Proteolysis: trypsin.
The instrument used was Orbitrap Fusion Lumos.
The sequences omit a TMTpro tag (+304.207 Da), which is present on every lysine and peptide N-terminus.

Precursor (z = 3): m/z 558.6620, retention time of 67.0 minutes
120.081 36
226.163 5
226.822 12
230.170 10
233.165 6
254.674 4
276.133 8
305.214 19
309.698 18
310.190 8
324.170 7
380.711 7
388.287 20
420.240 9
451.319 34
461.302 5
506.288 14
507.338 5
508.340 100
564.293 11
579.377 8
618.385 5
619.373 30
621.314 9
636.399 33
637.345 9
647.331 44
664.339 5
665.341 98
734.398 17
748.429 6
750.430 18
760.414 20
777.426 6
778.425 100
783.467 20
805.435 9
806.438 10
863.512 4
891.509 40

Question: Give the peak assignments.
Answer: 451.319 is y1 +K, 226.163 is y1²⁺, 508.340 is y2 +G, 254.674 is y2²⁺, 636.399 is y3 +Q, 783.467 is y4 +F, 420.240 is b1 +D, 564.293 is b3 +SG, 665.341 is b4 +T, 778.425 is b5 +I, 891.509 is b6 +L, 618.385 is y3-H2O, 619.373 is y3-NH3, 310.190 is y3-NH3²⁺, 647.331 is b4-H2O, 760.414 is b5-H2O, 637.345 is a4, 750.430 is a5, 863.512 is a6, 276.133 is int FQ, 120.081 is imm(F), 305.214 is intact tag

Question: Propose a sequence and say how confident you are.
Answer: DSGTILFQGK [secure]

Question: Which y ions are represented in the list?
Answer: y1, y2, y3 and y4.

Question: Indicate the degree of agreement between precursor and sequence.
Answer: Calculation gives m/z 558.6621, hence an error of -0.2 ppm.

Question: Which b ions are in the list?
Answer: b1, b3, b4, b5 and b6.

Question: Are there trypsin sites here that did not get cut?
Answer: No missed cleavages.